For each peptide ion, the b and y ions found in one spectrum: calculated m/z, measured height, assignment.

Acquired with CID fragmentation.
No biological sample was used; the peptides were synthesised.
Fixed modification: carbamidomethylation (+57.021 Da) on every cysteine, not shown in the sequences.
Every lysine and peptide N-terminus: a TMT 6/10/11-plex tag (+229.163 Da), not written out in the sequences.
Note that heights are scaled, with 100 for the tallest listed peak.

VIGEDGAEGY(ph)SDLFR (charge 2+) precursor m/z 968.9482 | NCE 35
329.2386:9.0 "b1"
435.2714:15.0 "y3"
442.3227:9.0 "b2"
499.3441:5.0 "b3"
533.7157:1.0 "y8(2+)"
550.2984:3.0 "y4"
597.7450:2.0 "y10(2+)"
628.3867:9.0 "b4"
637.3304:5.0 "y5"
655.2585:1.0 "y11(2+)"
719.7797:4.0 "y12(2+)"
743.4137:65.0 "b5"
748.2905:4.0 "y13(2+)"
800.4351:5.0 "b6"
804.8325:10.0 "y14(2+)"
871.4723:13.0 "b7"
880.3600:10.0 "y6"
937.3815:100.0 "y7"
1000.5148:16.0 "b8"
1057.5364:4.0 "b9"
1066.4241:3.0 "y8"
1137.4612:4.0 "y9"
1194.4827:58.0 "y10"
1300.5660:5.0 "b10"
1309.5096:7.0 "y11"
1387.5980:1.0 "b11"
1438.5522:2.0 "y12"
1495.5737:11.0 "y13"
1502.6250:14.0 "b12"
1608.6577:7.0 "y14"
1615.7090:2.0 "b13"
1762.7775:5.0 "b14"

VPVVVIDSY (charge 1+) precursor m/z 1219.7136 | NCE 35
426.2914:1.0 "b2"
497.2242:3.0 "y4"
525.3598:12.0 "b3"
596.2926:7.0 "y5"
624.4282:29.0 "b4"
695.3610:6.0 "y6"
723.4966:47.0 "b5"
836.5807:36.0 "b6"
891.4822:25.0 "y8"
951.6076:100.0 "b7"
1038.6396:38.0 "b8"

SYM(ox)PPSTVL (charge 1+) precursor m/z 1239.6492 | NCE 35
480.2656:19.0 "b2"
516.3028:3.0 "y5"
613.3555:92.0 "y6"
627.3010:57.0 "b3"
724.3537:6.0 "b4"
760.3909:9.0 "y7"
908.4385:13.0 "b6"
923.4543:3.0 "y8"
1009.4862:41.0 "b7"
1108.5546:100.0 "b8"

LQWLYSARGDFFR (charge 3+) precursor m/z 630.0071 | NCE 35
322.1874:1.1 "y2"
343.2543:5.3 "b1"
434.7249:1.1 "y7(2+)"
469.2558:35.1 "y3"
471.3128:12.8 "b2"
478.2408:1.1 "y8(2+)"
559.7725:1.1 "y9(2+)"
584.2827:3.2 "y4"
616.3146:4.3 "y10(2+)"
641.3042:7.4 "y5"
652.8693:1.1 "b9(2+)"
657.3922:13.8 "b3"
709.3542:5.3 "y11(2+)"
710.3828:100.0 "b10(2+)"
770.4763:17.0 "b4"
773.3835:11.7 "y12(2+)"
783.9169:20.2 "b11(2+)"
857.4512:30.9 "b12(2+)"
868.4424:6.4 "y7"
933.5396:3.2 "b5"
1020.5716:1.1 "b6"

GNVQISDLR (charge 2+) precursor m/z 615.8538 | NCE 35
175.1190:2.0 "y1"
287.1917:1.0 "b1"
288.2030:77.0 "y2"
401.2346:4.0 "b2"
490.2620:1.0 "y4"
500.3030:5.0 "b3"
603.3461:2.0 "y5"
628.3616:10.0 "b4"
731.4046:2.0 "y6"
741.4457:8.0 "b5"
828.4777:3.0 "b6"
830.4730:1.0 "y7"
943.5046:100.0 "b7"
944.5160:50.0 "y8"
1056.5887:4.0 "b8"

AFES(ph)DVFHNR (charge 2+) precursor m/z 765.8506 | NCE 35
289.1619:8.0 "y2"
301.2073:37.0 "b1"
426.2208:17.0 "y3"
448.2757:11.0 "b2"
477.6951:3.0 "y7(2+)"
542.2164:3.0 "y8(2+)"
573.2892:33.0 "y4"
577.3184:60.0 "b3"
615.7506:2.0 "y9(2+)"
621.7733:1.0 "b8(2+)"
672.3576:100.0 "y5"
678.7948:4.0 "b9(2+)"
744.3167:17.0 "b4"
787.3846:36.0 "y6"
859.3436:29.0 "b5"
954.3829:15.0 "y7"
958.4120:20.0 "b6"
1083.4255:3.0 "y8"
1105.4805:10.0 "b7"
1230.4939:5.0 "y9"
1242.5394:3.0 "b8"
1356.5823:6.0 "b9"

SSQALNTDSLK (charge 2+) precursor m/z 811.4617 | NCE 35
317.2022:7.0 "b1"
376.2757:24.0 "y1"
404.2343:4.0 "b2"
489.3598:7.0 "y2"
532.2928:19.0 "b3"
576.3918:96.0 "y3"
603.3300:25.0 "b4"
691.4188:10.0 "y4"
716.4140:28.0 "b5"
792.4664:17.0 "y5"
830.4570:16.0 "b6"
906.5094:33.0 "y6"
931.5046:7.0 "b7"
1019.5934:21.0 "y7"
1046.5316:100.0 "b8"
1090.6306:21.0 "y8"
1133.5636:10.0 "b9"
1218.6891:4.0 "y9"
1246.6477:10.0 "b10"
1305.7212:7.0 "y10"

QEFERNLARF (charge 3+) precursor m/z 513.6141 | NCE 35
358.2288:11.1 "b1"
388.7299:66.7 "y6(2+)"
393.2245:22.2 "y3"
453.2512:44.4 "y7(2+)"
460.2454:33.3 "b5(2+)"
487.2714:100.0 "b2"
506.3085:11.1 "y4"
526.7855:100.0 "y8(2+)"
573.8089:44.4 "b7(2+)"
609.3275:77.8 "b8(2+)"
620.3515:44.4 "y5"
634.3398:33.3 "b3"
687.3780:33.3 "b9(2+)"
763.3824:33.3 "b4"

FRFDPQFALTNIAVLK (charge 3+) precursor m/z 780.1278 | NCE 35
267.1735:2.0 "b2(2+)"
376.2757:20.0 "y1"
377.2386:4.0 "b1"
398.2212:71.0 "b4(2+)"
443.7998:1.0 "y6(2+)"
489.3598:38.0 "y2"
510.7769:2.0 "b6(2+)"
584.3110:9.0 "b7(2+)"
588.4282:36.0 "y3"
619.8296:17.0 "b8(2+)"
659.4653:74.0 "y4"
676.3716:33.0 "b9(2+)"
680.4081:2.0 "b3"
723.9477:1.0 "y11(2+)"
726.8955:25.0 "b10(2+)"
772.5494:5.0 "y5"
783.9169:36.0 "b11(2+)"
795.4351:36.0 "b4"
840.4590:100.0 "b12(2+)"
875.9775:79.0 "b13(2+)"
886.5923:15.0 "y6"
925.5117:59.0 "b14(2+)"
982.0538:29.0 "b15(2+)"
987.6400:12.0 "y7"
1020.5464:2.0 "b6"
1100.7241:4.0 "y8"
1167.6149:2.0 "b7"
1171.7612:2.0 "y9"
1238.6520:4.0 "b8"
1351.7361:4.0 "b9"
1452.7837:1.0 "b10"
1543.9409:15.0 "y12"